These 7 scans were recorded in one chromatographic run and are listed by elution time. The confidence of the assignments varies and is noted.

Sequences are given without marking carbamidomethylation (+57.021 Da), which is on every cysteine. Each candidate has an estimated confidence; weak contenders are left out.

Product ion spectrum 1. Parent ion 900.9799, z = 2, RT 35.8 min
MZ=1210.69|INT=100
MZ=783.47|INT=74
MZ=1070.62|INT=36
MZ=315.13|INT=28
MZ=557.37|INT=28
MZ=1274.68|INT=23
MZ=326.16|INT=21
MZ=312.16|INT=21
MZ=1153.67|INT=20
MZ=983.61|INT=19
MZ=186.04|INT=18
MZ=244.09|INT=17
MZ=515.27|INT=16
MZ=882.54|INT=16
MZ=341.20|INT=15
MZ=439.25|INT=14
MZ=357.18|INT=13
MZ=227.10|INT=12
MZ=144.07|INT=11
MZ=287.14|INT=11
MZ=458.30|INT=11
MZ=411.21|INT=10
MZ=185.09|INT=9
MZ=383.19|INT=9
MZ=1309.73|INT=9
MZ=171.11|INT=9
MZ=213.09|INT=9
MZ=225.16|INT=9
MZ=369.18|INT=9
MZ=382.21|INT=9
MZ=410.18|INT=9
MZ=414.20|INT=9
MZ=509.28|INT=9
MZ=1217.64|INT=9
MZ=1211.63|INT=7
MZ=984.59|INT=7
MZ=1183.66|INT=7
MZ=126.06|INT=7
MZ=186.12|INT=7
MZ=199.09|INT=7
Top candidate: no reliable match

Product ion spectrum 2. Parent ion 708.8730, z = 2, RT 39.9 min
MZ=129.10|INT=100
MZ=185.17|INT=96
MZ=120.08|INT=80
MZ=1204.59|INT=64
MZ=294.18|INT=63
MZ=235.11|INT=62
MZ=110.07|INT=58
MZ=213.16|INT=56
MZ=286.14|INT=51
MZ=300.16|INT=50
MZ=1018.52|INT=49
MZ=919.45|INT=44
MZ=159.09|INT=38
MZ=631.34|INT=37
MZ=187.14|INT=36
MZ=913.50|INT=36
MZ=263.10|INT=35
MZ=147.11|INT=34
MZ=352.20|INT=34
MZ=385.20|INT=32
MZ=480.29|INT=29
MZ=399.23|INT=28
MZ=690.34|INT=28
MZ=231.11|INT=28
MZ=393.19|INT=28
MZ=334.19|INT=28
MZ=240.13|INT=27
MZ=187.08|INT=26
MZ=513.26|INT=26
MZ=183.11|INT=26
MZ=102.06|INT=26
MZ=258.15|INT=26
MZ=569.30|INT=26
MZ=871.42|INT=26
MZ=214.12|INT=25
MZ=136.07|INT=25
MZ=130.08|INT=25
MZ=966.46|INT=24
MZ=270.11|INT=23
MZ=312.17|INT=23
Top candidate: not identified

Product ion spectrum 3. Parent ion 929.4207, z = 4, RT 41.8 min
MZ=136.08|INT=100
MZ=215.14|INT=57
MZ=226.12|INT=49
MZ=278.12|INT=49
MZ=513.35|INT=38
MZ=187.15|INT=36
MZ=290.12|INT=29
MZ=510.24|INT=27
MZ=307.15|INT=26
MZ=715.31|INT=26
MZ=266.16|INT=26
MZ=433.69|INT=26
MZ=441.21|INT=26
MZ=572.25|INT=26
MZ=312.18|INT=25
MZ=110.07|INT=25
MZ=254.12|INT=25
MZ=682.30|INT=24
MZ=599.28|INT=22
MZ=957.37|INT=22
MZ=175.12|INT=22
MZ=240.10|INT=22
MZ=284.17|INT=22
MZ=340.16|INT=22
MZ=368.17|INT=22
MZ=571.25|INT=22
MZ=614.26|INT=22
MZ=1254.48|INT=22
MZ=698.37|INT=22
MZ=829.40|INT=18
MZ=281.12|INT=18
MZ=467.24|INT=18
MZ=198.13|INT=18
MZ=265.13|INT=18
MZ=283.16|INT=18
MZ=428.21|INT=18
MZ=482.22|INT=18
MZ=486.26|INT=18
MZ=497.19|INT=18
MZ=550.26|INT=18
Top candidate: none found

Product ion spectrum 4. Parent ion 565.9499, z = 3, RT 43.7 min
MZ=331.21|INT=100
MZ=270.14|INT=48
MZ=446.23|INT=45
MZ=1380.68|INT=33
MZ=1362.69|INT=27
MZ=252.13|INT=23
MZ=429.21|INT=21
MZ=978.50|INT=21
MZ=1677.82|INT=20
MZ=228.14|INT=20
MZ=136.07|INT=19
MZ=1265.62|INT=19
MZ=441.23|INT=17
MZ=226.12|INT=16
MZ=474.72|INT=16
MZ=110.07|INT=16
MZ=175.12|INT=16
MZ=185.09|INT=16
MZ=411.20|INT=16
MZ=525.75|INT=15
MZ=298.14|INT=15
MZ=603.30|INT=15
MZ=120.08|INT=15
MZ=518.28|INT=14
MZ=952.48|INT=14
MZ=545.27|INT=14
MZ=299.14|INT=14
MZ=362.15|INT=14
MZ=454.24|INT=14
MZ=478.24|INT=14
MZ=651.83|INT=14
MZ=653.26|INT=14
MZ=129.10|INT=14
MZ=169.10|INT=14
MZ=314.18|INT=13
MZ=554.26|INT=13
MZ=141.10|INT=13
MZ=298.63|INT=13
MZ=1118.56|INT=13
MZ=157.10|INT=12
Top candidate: unassigned

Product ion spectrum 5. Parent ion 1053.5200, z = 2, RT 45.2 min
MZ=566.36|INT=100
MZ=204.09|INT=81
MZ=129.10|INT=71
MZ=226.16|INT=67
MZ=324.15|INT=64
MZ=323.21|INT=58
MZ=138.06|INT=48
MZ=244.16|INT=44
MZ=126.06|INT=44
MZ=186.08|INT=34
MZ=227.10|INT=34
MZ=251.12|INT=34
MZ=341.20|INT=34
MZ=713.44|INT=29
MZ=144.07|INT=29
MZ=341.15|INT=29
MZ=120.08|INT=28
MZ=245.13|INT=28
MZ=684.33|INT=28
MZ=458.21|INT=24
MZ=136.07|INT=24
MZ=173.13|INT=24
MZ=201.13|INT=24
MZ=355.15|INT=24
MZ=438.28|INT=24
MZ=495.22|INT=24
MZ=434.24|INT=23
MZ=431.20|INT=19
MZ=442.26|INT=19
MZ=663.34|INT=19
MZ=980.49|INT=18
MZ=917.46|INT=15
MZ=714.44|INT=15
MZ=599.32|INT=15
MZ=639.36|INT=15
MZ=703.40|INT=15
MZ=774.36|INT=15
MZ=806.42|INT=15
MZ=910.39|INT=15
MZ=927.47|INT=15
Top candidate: unidentified

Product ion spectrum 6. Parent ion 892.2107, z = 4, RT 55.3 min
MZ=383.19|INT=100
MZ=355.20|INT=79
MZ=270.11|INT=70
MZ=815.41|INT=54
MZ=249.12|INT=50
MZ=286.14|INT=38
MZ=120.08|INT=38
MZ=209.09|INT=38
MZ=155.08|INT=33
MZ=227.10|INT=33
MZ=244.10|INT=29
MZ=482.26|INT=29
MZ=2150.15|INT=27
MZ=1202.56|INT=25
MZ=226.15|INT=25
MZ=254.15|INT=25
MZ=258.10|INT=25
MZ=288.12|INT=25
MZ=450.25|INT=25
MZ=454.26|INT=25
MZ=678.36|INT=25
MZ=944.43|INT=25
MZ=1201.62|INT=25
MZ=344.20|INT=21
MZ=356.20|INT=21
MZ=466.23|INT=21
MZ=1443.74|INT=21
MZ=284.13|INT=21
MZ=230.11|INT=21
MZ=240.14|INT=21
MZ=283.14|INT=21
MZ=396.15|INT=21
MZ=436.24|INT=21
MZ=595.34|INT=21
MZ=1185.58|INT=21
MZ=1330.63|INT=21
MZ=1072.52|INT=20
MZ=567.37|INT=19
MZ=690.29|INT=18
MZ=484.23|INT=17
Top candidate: ITFTGEADQAPGVEPGDIVLLLQEKEHEVFQR
Estimated confidence: 60%
Annotated peaks:
815.41: y6
120.08: immonium F
2150.15: y18
450.25: y3
678.36: y5
1201.62: y9
344.20: b3-H2O

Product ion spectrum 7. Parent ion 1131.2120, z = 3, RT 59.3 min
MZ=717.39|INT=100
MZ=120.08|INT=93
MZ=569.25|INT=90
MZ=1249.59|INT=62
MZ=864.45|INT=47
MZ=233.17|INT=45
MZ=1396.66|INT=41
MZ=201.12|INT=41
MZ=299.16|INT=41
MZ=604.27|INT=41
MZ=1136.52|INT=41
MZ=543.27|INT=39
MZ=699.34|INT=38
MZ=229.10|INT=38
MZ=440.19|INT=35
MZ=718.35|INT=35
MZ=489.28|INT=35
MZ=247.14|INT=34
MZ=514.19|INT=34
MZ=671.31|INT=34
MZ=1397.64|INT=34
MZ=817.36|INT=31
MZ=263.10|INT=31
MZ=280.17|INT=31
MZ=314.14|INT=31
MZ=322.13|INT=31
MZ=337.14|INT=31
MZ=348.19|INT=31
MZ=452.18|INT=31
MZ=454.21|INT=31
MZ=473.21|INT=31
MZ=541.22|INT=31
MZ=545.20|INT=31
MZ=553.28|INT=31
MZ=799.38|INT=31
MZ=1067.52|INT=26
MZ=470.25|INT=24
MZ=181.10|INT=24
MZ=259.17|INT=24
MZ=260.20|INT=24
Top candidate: (-17.03)-QKDVDKEFYLFPTVFDENESLFLDDNIK
Estimated confidence: 85%
Annotated peaks:
717.39: y6
120.08: immonium F
569.25: b5
1249.59: b10
864.45: y7
1396.66: b11
1136.52: b9
260.20: y2

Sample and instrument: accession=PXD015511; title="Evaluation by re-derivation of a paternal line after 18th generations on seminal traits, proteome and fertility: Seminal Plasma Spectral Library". Origin (species): Oryctolagus cuniculus. The protein sample was treated with trypsin for digestion. Mass spectrometer: TripleTOF 5600.